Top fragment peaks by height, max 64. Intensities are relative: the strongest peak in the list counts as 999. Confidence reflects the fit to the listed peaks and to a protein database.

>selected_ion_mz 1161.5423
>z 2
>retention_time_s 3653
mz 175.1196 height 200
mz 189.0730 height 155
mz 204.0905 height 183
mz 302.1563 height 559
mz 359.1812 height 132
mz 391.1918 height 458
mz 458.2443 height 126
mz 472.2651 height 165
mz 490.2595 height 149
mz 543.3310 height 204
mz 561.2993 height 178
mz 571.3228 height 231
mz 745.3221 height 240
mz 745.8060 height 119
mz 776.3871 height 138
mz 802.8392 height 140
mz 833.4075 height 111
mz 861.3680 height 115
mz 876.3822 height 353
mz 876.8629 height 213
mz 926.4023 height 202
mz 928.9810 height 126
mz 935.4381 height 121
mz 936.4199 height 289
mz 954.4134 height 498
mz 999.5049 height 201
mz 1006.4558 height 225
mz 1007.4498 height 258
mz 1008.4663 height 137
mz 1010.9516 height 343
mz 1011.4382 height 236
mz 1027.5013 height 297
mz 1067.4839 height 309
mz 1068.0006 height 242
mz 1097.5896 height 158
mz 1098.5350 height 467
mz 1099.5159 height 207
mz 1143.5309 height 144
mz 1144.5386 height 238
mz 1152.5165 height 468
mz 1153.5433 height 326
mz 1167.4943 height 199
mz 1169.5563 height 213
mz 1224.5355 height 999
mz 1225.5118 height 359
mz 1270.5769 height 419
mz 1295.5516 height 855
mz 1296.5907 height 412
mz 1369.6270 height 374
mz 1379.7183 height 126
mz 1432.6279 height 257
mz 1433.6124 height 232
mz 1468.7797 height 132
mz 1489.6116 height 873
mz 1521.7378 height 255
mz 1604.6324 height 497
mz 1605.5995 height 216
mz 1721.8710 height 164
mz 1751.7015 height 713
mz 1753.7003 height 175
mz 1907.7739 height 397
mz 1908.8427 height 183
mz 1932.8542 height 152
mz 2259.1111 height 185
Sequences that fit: {"GMLLGVFDGHAGC(cam)AC(cam)SQAVSER": "confident"}
Calculated monoisotopic mass: 2321.0351 Da | Precursor mass error: +15.0 ppm | Explained intensity: 53% | Bond coverage: 18 of 21 | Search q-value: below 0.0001 | Protein's organism: Homo sapiens | Precursor neutral mass: 2321.070 Da
Explained peaks:
mz,ion
175.12,y1
391.19,y3
490.26,y4
561.30,y5
776.39,y7
936.42,y8
1007.45,y9
1167.49,y10
1295.55,y12
1432.63,y13
1489.61,y14
745.32,y14^2
1604.63,y15
802.84,y15^2
1751.70,y16
876.38,y16^2
954.41,y18^2
1010.95,y19^2
1067.48,y20^2
302.16,b3
472.27,b5
571.32,b6
833.41,b8
1027.50,b10
1098.54,b11
543.33,a6
999.50,a10
1152.52,precursor-H2O^2

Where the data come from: The sample was prepared from Homo sapiens. Sample details: strain: HK-2; material: cells. The protease used was trypsin. Instrument: Q Exactive, HCD.